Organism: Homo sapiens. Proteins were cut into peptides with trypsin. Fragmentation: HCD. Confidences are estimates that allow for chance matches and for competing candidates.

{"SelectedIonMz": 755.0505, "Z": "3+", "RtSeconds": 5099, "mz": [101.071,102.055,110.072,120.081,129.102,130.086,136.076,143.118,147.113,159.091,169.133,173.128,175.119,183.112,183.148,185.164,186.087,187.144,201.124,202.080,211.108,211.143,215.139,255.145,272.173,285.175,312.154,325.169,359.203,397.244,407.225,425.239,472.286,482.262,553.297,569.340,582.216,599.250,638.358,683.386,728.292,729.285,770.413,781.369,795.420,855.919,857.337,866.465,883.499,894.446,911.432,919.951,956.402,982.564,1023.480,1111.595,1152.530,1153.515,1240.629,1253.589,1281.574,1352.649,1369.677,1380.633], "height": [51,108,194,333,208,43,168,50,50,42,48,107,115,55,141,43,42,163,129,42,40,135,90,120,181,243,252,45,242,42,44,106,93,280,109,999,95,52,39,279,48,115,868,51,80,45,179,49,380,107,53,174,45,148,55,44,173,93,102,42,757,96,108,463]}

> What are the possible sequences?
(-17.03)-QVTLGAFGHEEEVISNPLSPR (99%)

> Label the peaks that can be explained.
y_1 (175.119), y_2 (272.173), y_3 (359.203), y_4 (472.286), y_5 (569.340), y_5²⁺ (285.175), y_6 (683.386), y_7 (770.413), y_8 (883.499), y_9 (982.564), y_10 (1111.595), y_12 (1369.677), y_15²⁺ (855.919), y_17²⁺ (919.951), b_2 (211.108), b_3 (312.154), b_4 (425.239), b_5 (482.262), b_6 (553.297), b_9 (894.446), b_10 (1023.480), b_11 (1152.530), b_12 (1281.574), b_13 (1380.633), y_2-NH3 (255.145), y_8-NH3 (866.465), y_12-NH3 (1352.649), y_17-NH3²⁺ (911.432), b_4-H2O (407.225), a_2 (183.112), a_4 (397.244), int VT-CO (173.128), int PL-CO (183.148), int TL-CO (187.144), int VT (201.124), int SN (202.080), int PL (211.143), int TL (215.139), immonium Q (101.071), immonium E (102.055), immonium H (110.072), immonium F (120.081)

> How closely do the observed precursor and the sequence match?
We calculate m/z 755.0500, so the error is +0.7 ppm.

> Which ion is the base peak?
The peak at m/z 569.340 is y_5: the last 5 residues (PLSPR), charge 1+.

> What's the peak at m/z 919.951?
m/z 919.951 is labelled y_17²⁺, which refers to the last 17 residues (GAFGHEEEVISNPLSPR), charge 2+.